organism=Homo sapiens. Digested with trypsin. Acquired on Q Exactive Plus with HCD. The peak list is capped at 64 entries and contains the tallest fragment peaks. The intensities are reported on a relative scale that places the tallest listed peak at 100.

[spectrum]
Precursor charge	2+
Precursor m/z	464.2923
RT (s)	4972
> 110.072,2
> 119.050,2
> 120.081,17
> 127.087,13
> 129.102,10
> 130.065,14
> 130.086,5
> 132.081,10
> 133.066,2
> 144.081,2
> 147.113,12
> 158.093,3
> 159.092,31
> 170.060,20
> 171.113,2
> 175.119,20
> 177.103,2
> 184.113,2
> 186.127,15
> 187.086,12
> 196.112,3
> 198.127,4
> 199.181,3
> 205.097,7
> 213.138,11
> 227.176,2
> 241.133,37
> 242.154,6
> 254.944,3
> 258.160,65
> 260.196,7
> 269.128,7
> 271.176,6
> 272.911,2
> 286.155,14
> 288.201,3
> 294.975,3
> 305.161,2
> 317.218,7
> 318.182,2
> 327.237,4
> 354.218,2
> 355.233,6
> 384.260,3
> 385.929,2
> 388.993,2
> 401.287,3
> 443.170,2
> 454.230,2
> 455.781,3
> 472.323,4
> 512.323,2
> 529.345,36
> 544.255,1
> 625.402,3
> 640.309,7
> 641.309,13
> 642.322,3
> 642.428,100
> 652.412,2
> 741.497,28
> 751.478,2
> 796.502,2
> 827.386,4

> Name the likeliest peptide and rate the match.
WVLGALLR
Estimated confidence: confident, 99%

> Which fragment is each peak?
175.119 -> y1; 288.201 -> y2; 401.287 -> y3; 472.323 -> y4; 529.345 -> y5; 642.428 -> y6; 741.497 -> y7; 286.155 -> b2; 158.093 -> y1-NH3; 271.176 -> y2-NH3; 384.260 -> y3-NH3; 512.323 -> y5-NH3; 625.402 -> y6-NH3; 258.160 -> a2; 455.781 -> precursor-NH3++; 171.113 -> internal LG; 199.181 -> internal LL-CO; 227.176 -> internal LL; 355.233 -> internal LGAL; 159.092 -> imm W

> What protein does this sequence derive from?
G-rich sequence factor 1 (GRSF1, Q12849), residues 6 to 13.

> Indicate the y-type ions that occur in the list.
y1, y2, y3, y4, y5, y6 and y7.

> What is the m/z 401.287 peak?
m/z 401.287 is y3: the last 3 residues (LLR), charge 1+.

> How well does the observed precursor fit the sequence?
Theoretical m/z 464.2924; mass error -0.1 ppm.